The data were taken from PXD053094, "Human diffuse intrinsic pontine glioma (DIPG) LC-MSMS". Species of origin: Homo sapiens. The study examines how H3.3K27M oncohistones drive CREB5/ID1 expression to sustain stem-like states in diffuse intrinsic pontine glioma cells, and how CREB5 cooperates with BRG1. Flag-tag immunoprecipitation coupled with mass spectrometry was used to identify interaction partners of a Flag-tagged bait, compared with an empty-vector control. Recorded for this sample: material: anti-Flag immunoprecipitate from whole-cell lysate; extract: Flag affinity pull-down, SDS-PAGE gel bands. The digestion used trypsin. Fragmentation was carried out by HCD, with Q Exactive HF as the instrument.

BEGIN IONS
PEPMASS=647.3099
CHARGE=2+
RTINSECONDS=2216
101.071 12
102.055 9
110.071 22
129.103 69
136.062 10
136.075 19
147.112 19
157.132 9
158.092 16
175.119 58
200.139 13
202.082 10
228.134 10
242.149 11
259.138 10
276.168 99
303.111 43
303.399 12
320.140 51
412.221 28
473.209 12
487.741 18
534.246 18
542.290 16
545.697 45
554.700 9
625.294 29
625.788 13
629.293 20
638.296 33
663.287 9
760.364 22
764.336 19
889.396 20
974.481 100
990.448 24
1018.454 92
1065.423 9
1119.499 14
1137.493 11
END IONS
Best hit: M(+31.99)RPLTEEETR [80%]; alternatively something else [20%]
Measured neutral mass: 1292.605 Da
Ions assigned:
102.055: imm E
158.092: y(1)-NH3+
175.119: y(1)+
259.138: y(2)-NH3+
276.168: y(2)+
303.111: b(2)-NH3+
320.140: b(2)+
487.741: y(8)++
534.246: y(4)+
638.296: precursor-H2O++
663.287: y(5)+
760.364: b(6)+
764.336: y(6)+
889.396: b(7)+
974.481: y(8)+
1018.454: b(8)+
1119.499: b(9)+